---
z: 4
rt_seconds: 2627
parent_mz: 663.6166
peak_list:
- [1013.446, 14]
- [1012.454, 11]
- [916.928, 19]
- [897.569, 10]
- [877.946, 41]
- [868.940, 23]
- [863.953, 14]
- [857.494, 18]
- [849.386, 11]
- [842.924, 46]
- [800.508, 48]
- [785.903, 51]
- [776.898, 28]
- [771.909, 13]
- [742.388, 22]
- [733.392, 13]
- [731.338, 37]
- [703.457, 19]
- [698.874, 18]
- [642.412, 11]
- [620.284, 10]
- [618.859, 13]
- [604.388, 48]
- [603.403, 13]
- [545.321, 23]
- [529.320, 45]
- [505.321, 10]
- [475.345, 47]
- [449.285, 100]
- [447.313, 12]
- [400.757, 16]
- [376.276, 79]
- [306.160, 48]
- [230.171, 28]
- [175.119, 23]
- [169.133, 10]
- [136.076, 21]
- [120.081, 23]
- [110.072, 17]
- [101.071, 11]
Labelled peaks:
  120.08 immonium F
  230.17 tag ion
  376.28 y(1)+
  400.76 y(5)++
  449.29 y(6)++
  475.35 y(2)+
  545.32 b(5)++
  604.39 y(3)+
  618.86 b(6)++
  698.87 b(7)++
  703.46 y(4)+
  742.39 b(8)++
  776.90 b(9)-H2O++
  785.90 b(9)++
  800.51 y(5)+
  868.94 b(11)-H2O++
  877.95 b(11)++
  897.57 y(6)+
Candidate: [TMT6plex]-EK[TMT6plex]FPEFC[Carbamidomethyl]SSPSPPVEVK[TMT6plex] (prob. 0.99)
PTMs: a TMT 6/10/11-plex tag on the N-terminus, a TMT 6/10/11-plex tag on K2, carbamidomethylation on C7 and a TMT 6/10/11-plex tag on K17
Molecular formula: C113[13C]12H194N23[15N]3O34S
Bond coverage: 11 of 16
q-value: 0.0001
Measured neutral mass: 2650.437 Da

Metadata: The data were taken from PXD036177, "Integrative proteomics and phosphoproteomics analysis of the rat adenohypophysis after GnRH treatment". The specimen is from Rattus norvegicus. Sample conditions: material: adenohypophysis; multiplexed conditions: negative control and GnRH (gonadorelin) treated. The enzyme used for digestion was trypsin. Instrument = Q Exactive HF; fragmentation = HCD.